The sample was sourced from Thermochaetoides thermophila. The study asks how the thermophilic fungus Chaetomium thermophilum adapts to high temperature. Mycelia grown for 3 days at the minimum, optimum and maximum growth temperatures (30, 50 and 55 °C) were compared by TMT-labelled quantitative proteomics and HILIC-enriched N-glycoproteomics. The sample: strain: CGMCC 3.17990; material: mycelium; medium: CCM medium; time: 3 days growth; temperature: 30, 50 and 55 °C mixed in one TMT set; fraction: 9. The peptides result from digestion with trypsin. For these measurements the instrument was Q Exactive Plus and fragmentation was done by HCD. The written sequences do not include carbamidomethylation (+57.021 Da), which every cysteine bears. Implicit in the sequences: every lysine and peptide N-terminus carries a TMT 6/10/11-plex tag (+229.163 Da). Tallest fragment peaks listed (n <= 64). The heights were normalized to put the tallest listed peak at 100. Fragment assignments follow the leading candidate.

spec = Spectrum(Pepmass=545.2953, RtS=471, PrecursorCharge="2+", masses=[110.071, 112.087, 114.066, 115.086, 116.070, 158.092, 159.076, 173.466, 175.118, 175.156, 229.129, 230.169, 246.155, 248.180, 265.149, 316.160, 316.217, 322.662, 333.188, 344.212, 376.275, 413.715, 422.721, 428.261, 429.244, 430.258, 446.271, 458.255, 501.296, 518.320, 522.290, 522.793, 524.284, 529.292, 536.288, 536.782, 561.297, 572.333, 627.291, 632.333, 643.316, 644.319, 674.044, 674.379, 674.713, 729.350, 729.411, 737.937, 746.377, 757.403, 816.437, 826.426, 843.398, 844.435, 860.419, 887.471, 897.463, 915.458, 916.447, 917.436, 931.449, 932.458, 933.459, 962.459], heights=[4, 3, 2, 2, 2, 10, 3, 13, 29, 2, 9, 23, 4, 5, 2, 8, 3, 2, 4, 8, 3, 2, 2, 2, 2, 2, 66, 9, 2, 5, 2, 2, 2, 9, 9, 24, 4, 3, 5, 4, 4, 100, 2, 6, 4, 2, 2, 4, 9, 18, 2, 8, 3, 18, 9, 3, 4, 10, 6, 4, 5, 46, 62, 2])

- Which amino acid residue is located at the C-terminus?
  Arginine [R].

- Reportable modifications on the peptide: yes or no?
  No.

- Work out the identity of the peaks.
  644.319 = b4; 446.271 = y4; 175.118 = y1; 536.782 = p-NH3^2; 230.169 = intact tag; 844.435 = b6; 757.403 = b5; 158.092 = y1-NH3; 536.288 = p-H2O^2; 229.129 = y2-NH3; 746.377 = y7; 529.292 = b3; 458.255 = b2; 316.160 = y3-NH3; 344.212 = b1; 826.426 = b6-H2O; 627.291 = b4-NH3; 632.333 = y6; 333.188 = y3; 246.155 = y2; 561.297 = y5; 897.463 = b7-H2O; 159.076 = internal-SA; 112.087 = imm. R-NH3; 316.217 = a1; 816.437 = a6; 729.411 = a5; 729.350 = y7-NH3; 501.296 = a3; 428.261 = y4-H2O; 429.244 = y4-NH3; 430.258 = a2

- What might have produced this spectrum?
  * NNADISAR [0.99]

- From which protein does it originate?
  C3H1-type domain-containing protein (CTHT_0018490, G0S2U2, Chaetomium thermophilum), residues 23 to 30.

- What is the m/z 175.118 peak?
  m/z 175.118 is identified as y1, representing the last residue (R), charge 1+.